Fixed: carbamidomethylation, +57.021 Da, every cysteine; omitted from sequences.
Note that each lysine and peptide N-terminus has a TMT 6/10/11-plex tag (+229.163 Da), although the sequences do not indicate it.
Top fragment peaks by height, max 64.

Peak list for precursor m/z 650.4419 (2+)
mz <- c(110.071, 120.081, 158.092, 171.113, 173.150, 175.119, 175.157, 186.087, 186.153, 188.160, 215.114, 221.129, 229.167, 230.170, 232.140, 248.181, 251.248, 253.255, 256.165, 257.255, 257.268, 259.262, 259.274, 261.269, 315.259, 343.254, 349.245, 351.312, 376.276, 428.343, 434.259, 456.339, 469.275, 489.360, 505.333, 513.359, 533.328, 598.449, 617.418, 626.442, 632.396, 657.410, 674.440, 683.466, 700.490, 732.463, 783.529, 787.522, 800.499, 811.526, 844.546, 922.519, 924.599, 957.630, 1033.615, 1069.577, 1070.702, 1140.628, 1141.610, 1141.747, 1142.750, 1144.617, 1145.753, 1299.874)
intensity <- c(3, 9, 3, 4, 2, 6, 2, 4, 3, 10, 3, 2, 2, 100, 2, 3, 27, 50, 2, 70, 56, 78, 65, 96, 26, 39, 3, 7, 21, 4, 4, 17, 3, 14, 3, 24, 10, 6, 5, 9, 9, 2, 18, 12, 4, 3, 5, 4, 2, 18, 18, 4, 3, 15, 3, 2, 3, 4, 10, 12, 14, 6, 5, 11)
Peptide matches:
1) LLGLGQIK	98%
Modified residues: only the fixed ones; Theoretical neutral mass: 1298.8692 Da; Mass error: +0.1 ppm; Share of listed intensity explained: 38%; Bonds covered: 7 of 7; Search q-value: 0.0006; Neutral mass: 1298.869 Da
Matched peaks: tag ion at 230.170 | a1 at 315.259 | b1 at 343.254 | y1 at 376.276 | a2 at 428.343 | b2 at 456.339 | y2 at 489.360 | b3 at 513.359 | a4 at 598.449 | y3 at 617.418 | b4 at 626.442 | y4-NH3 at 657.410 | y4 at 674.440 | b5 at 683.466 | a6 at 783.529 | y5 at 787.522 | b6 at 811.526 | y6 at 844.546 | b7 at 924.599 | y7 at 957.630 | parent at 1299.874

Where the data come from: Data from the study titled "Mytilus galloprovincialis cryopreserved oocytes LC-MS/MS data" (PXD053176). The sample was sourced from Mytilus galloprovincialis. Sample conditions: material: oocytes; multiplexed conditions: seawater control, DMSO 1.5 M, ethylene glycol 1.5 M, each cryoprotectant with flash freezing or monitored slow freezing; fraction: 8. The protein sample was treated with trypsin for digestion. Instrument | LTQ Orbitrap Elite.